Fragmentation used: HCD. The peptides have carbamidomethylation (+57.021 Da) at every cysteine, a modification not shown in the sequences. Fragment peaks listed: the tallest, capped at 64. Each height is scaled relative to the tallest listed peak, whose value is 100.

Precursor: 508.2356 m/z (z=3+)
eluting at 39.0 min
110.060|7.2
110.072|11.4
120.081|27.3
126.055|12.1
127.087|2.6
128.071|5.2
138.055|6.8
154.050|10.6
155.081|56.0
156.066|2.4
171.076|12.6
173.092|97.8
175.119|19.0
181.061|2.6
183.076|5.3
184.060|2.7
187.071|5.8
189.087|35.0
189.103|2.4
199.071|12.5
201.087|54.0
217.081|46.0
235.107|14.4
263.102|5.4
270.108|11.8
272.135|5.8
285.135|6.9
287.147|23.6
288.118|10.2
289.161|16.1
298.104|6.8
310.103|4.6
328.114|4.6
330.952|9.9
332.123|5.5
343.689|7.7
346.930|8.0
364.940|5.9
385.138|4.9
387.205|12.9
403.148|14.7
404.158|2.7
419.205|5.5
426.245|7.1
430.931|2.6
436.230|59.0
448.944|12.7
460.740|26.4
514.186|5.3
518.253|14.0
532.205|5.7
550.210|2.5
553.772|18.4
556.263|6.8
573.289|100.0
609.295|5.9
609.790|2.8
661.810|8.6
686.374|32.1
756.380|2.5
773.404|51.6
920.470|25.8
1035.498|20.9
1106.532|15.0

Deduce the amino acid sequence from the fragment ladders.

Precursor: m/z 508.2356; charge: 3+; neutral mass: 1521.685 Da.

y fragments, read from the C-terminus, starting with one water and one proton (19.018):
y1 175.119: +156.101 = R
y2 289.161: +114.042 = N
y3 436.230: +147.069 = F
y4 573.289: +137.059 = H
y5 686.374: +113.085 = L/I
y6 773.404: +87.030 = S
y7 920.470: +147.066 = F
y8 1035.498: +115.028 = D
y9 1106.532: +71.034 = A
Last y ion to MH+: 416.16 = a gap (residues unknown)

b-ion ladder, read starting at the N-terminus, from a single proton (1.007):
b2 201.087: +200.080 = a gap that may be A + E (this step gives no order)
b3 288.118: +87.031 = S

Joining the ladders at b 288.118 and y 1106.532: 129.05 = E

Combined: <200.080>SEADFSLHFNR. These steps give only the mass of each gap. L is written for L/I.

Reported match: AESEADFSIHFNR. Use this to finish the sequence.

AE weighs 200.080, for the gap of 200.080.
The peptide's calculated mass is 1521.685 Da.

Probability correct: 99%
Peak identities: y1 +R (175.119), y2 +N (289.161), y3 +F (436.230), y4 +H (573.289), y4^2+ (287.147), y5 +I (686.374), y5^2+ (343.689), y6 +S (773.404), y6^2+ (387.205), y7 +F (920.470), y7^2+ (460.740), y8 +D (1035.498), y8^2+ (518.253), y9 +A (1106.532), y9^2+ (553.772), y11^2+ +SE (661.810), b2 +AE (201.087), b3 +S (288.118), y2-NH3 (272.135), y3-NH3 (419.205), y4-NH3 (556.263), y6-NH3 (756.380), b2-H2O (183.076), b3-H2O (270.108), a2 (173.092), int. AD (187.071), int. ES-CO (189.087), int. ES-H2O (199.071), int. ES (217.081), int. FS (235.107), int. DF (263.102), int. HF (285.135), int. SEAD (403.148), H immonium (110.072), F immonium (120.081)